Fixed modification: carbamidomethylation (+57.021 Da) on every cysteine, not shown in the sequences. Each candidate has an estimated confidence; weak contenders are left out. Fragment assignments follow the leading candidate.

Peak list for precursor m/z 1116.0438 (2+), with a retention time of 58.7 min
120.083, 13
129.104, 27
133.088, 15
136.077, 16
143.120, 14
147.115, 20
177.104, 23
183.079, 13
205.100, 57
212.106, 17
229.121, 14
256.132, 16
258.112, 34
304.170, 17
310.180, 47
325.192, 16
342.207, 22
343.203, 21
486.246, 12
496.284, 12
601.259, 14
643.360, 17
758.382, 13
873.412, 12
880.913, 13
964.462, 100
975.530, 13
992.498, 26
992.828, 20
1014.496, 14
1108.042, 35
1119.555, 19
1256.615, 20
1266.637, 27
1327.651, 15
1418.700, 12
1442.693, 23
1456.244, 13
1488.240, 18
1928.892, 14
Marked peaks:
m/z 147.115: y(1)
m/z 310.180: y(2)
m/z 496.284: y(4)
m/z 643.360: y(5)
m/z 758.382: y(6)
m/z 873.412: y(7)
m/z 1119.555: y(9)
m/z 1256.615: y(10)
m/z 1327.651: y(11)
m/z 964.462: y(17)(2+)
m/z 205.100: b(2)
m/z 304.170: b(3)
m/z 129.104: y(1)-H2O
m/z 177.104: a(2)
m/z 256.132: PAS internal
m/z 486.246: PASMV internal
m/z 120.083: imm(F)
m/z 136.077: imm(Y)
What it could be:
1. GFVPASMVDAHFVDDFSVYK [99%]
Mods: none | Matched intensity: 53% | Cleavages seen: 11 of 19 | Precursor neutral mass: 2230.073 Da

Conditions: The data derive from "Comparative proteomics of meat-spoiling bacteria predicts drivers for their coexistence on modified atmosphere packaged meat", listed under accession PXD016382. Sample conditions: material: bacterial cells; medium: meat simulation medium; time: exponential growth phase. For digestion, trypsin was used. Setup: Q Exactive HF-X, HCD.